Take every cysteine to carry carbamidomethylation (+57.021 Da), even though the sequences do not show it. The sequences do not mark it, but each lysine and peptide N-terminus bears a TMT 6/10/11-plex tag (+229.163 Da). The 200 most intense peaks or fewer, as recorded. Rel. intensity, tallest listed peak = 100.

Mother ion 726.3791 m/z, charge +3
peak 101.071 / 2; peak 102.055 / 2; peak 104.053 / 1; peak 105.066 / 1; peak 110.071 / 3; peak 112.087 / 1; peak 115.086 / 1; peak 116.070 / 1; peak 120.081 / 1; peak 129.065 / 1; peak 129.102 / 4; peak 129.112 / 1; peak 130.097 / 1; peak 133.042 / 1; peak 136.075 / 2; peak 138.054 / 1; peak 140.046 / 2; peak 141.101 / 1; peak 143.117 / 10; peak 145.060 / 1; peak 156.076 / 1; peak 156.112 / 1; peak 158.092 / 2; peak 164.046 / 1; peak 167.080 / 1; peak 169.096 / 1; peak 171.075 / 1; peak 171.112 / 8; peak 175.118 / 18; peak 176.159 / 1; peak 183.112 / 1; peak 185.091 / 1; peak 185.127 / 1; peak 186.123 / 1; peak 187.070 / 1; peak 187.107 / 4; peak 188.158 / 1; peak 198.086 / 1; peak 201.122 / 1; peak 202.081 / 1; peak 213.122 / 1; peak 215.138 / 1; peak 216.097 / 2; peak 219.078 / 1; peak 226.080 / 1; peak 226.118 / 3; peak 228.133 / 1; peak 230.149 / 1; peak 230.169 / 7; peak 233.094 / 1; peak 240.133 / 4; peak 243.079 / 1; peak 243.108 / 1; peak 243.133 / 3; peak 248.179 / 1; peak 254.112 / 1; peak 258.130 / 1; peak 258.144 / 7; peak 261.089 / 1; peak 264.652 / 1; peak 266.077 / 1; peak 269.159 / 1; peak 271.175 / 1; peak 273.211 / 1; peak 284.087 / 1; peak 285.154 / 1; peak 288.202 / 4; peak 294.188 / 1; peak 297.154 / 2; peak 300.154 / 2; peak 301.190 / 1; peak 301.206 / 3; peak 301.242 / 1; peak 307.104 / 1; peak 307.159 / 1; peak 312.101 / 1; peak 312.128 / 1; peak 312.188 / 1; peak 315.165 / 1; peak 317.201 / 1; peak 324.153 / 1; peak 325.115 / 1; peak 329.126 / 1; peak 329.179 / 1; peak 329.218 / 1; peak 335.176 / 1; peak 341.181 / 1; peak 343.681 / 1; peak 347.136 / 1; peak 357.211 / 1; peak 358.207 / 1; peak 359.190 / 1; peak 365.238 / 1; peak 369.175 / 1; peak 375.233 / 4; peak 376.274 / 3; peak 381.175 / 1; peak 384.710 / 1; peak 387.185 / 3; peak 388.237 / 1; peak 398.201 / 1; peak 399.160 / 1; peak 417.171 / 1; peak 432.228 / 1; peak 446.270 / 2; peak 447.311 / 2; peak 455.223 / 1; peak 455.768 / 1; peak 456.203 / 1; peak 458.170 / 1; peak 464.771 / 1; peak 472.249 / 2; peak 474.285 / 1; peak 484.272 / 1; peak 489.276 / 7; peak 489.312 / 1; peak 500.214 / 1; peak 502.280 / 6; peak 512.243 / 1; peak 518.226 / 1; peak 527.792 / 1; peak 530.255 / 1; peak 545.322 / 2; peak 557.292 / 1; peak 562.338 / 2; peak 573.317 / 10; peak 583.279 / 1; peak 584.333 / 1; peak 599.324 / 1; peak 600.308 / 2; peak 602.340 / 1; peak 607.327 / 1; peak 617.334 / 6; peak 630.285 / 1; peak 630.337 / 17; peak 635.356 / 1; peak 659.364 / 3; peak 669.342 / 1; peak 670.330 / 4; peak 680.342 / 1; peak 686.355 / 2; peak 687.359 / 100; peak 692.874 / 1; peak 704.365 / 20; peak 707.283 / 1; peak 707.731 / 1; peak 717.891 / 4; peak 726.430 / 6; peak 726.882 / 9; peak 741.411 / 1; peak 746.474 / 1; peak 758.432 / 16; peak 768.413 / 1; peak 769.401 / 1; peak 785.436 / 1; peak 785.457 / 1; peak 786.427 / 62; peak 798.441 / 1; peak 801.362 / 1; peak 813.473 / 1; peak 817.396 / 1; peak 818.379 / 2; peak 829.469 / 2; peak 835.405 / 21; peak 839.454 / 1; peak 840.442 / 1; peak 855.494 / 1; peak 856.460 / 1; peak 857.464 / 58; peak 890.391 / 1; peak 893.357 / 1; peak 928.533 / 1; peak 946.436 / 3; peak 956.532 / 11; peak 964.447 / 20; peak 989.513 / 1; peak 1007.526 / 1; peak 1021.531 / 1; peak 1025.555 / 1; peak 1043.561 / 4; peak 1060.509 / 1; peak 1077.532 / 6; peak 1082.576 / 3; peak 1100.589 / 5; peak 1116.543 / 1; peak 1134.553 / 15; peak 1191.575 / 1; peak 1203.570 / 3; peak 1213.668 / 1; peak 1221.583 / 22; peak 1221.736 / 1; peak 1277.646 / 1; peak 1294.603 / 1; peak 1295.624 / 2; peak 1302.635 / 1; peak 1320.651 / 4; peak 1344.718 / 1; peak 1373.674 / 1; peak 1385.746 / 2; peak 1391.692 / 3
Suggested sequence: ASNAGGVAVSGLEMSQNSLR
Probability correct: 0.99
Next best: n/a
Modified residues: only the fixed ones
Intensity explained: 85%
Observed mass: 2176.115 Da
Identified fragments: 101.071 imm(Q), 102.055 imm(E), 104.053 imm(M), 112.087 imm(R-NH3), 129.065 int AG, 129.112 imm(R), 143.117 int VA-CO, 145.060 int SG, 158.092 y1-NH3, 169.096 int VS-H2O, 171.112 int VA, 175.118 y1, 183.112 int SL-H2O, 187.107 int VS, 198.086 int SQ-H2O, 201.122 int SL, 202.081 int SN, 215.138 int LE-CO, 216.097 int SQ, 219.078 int MS, 228.133 int GVA, 230.169 tag ion, 233.094 int EM-CO, 240.133 int AVS-H2O, 243.079 int EM-H2O, 243.108 int QN, 243.133 int LE, 258.144 int AVS, 261.089 int EM, 271.175 y2-NH3, 273.211 a1, 285.154 int AGGV, 288.202 y2, 297.154 int NSL-H2O, 300.154 int GLE, 301.206 b1, 315.165 int NSL, 329.126 int MSQ-H2O, 343.681 y6-H2O++, 347.136 int MSQ, 357.211 int VAVS, 358.207 y3-NH3, 375.233 y3, 387.185 int SGLE, 388.237 b2, 417.171 int SQNS, 472.249 y4-NH3, 474.285 a3, 484.272 b3-H2O, 489.276 y4, 502.280 b3, 545.322 a4, 573.317 b4, 599.324 y5-H2O, 600.308 y5-NH3, 602.340 a5, 617.334 y5, 630.337 b5, 659.364 a6, 669.342 b6-H2O, 670.330 b6-NH3, 686.355 y6-H2O, 687.359 b6, 704.365 y6, 758.432 a7, 768.413 b7-H2O, 769.401 b7-NH3, 786.427 b7, 817.396 y7-H2O, 818.379 y7-NH3, 829.469 a8, 835.405 y7, 839.454 b8-H2O, 840.442 b8-NH3, 857.464 b8, 928.533 a9, 946.436 y8-H2O, 956.532 b9, 964.447 y8, 1025.555 b10-H2O, 1043.561 b10, 1060.509 y9-NH3, 1077.532 y9, 1082.576 b11-H2O, 1100.589 b11, 1116.543 y10-H2O, 1134.553 y10, 1203.570 y11-H2O, 1213.668 b12, 1221.583 y11, 1302.635 y12-H2O, 1320.651 y12, 1373.674 y13-H2O, 1391.692 y13

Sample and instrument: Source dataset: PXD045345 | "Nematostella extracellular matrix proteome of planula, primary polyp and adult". Sample origin: Nematostella vectensis. The sample: material: decellularized mesoglea (extracellular matrix). Digestion enzyme: trypsin. The mass spectrometer was Q Exactive.